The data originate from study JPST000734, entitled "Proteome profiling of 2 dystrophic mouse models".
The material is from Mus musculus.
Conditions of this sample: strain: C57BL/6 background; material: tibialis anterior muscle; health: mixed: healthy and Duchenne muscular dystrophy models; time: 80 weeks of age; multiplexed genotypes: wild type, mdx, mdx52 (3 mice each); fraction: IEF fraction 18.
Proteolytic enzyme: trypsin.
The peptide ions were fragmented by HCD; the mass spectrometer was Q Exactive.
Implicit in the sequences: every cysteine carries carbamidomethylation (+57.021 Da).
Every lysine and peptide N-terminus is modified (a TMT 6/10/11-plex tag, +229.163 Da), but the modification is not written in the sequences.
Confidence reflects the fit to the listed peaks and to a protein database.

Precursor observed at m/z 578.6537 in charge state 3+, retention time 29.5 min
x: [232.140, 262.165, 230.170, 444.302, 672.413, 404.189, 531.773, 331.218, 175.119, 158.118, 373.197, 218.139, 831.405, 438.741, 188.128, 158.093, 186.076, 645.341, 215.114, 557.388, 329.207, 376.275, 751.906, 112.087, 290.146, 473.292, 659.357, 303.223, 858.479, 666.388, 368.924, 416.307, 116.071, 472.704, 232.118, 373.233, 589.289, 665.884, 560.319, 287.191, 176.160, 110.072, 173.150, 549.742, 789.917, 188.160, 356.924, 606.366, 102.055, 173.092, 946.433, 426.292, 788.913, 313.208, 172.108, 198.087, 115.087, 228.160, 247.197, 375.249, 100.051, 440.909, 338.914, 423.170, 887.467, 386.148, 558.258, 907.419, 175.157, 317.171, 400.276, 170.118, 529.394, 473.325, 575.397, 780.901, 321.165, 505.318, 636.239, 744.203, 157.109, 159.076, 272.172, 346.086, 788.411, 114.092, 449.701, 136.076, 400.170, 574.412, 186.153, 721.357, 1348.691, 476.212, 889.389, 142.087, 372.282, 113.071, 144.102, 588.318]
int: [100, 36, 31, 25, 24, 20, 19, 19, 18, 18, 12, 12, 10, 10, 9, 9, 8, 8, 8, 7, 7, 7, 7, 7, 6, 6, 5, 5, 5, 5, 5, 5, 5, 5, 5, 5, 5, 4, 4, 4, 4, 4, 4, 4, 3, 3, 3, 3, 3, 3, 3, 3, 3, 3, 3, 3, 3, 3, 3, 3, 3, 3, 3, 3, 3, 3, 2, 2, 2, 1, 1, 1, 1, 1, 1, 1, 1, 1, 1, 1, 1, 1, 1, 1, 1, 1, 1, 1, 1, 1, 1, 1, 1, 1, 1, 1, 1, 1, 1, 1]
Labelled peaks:
y1 175.119
y2 232.140
y4 404.189
y6++ 438.741
y8++ 531.773
y9++ 589.289
b1 331.218
b2 444.302
b3 557.388
b4 672.413
b6 858.479
b8++ 665.884
b10++ 751.906
y1-H2O 157.109
y1-NH3 158.093
y2-NH3 215.114
b2-H2O 426.292
a1 303.223
a2 416.307
a3 529.394
int DK 473.292
int DKD 588.318
int DKDG 645.341
int N(deam)ADK 659.357
Imm-R-NH3 112.087
intact tag 230.170
b8++ 13C 666.388
Assignment: TIIN(deam)ADKDGDGR (confident)
Molecular formula: C67[13C]8H126N18[15N]2O26
Theoretical neutral mass: 1732.9361 Da
Error: +1.8 ppm
Share of listed intensity explained: 57%
Cleavages seen: 8 of 11
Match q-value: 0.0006
Protein match: Calcineurin subunit B type 1 (Ppp3r1, Q63810)
Protein's organism: Mus musculus
Measured neutral mass: 1732.939 Da
Order not fixed by the main ion series: A5-D6, K7-D8, G9-D10